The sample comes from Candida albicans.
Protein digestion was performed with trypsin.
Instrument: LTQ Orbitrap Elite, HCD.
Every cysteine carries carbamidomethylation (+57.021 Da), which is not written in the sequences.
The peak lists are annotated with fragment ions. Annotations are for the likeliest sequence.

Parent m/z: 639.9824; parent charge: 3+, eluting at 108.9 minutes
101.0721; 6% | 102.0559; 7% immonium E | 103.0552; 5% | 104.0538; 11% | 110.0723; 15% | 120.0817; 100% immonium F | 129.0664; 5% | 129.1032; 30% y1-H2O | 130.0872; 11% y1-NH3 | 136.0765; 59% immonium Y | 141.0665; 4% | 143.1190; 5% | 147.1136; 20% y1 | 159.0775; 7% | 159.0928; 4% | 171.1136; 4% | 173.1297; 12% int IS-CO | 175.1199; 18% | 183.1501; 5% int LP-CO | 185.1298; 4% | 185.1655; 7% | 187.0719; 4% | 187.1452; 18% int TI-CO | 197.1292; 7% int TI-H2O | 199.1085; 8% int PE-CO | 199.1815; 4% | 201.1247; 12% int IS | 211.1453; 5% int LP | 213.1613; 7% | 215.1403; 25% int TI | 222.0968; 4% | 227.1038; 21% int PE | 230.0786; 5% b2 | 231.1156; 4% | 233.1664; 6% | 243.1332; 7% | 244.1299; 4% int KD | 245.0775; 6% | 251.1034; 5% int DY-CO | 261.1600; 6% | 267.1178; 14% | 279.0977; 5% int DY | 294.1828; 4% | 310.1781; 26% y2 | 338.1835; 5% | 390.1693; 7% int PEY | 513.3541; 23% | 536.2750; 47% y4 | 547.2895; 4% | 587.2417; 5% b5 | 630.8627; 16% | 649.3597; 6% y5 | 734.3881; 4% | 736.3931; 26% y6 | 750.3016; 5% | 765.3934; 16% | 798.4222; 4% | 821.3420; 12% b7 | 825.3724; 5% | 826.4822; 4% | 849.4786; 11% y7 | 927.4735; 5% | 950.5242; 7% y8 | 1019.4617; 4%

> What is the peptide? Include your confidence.
DNNKDYAFTISLPEYK (prob. 0.99)

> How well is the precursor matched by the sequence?
Compared with the calculated m/z (639.9791), the error amounts to +5.1 ppm.

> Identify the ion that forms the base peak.
For m/z 120.0817, the assignment is immonium F: the immonium ion of phenylalanine.